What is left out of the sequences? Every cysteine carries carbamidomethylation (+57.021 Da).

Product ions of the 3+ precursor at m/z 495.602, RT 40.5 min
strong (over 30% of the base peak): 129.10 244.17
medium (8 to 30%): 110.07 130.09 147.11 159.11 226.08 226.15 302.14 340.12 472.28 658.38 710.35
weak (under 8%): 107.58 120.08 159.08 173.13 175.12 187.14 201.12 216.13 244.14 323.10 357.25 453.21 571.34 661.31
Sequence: ENNLKEVSVDIPK
How sure: 99%
Modifications: none
Theoretical neutral mass: 1483.7882 Da
Intensity explained: 75%
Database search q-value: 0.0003
Measured neutral mass: 1483.784 Da
Peak identities: 129.10 (y1-H2O) | 130.09 (y1-NH3) | 147.11 (y1) | 226.08 (b2-H2O) | 226.15 (y2-H2O) | 244.17 (y2) | 302.14 (int. SVD) | 340.12 (b3-H2O) | 357.25 (y3) | 453.21 (b4-H2O) | 472.28 (y4) | 571.34 (y5) | 658.38 (y6) | 710.35 (b6-H2O)

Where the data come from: The analysed material came from Microbacterium sp. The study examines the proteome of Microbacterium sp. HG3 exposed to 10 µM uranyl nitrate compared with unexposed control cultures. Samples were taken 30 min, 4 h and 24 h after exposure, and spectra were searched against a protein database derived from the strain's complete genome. Sample details: strain: HG3. Digestion was done with trypsin. The spectra were recorded on Q Exactive HF.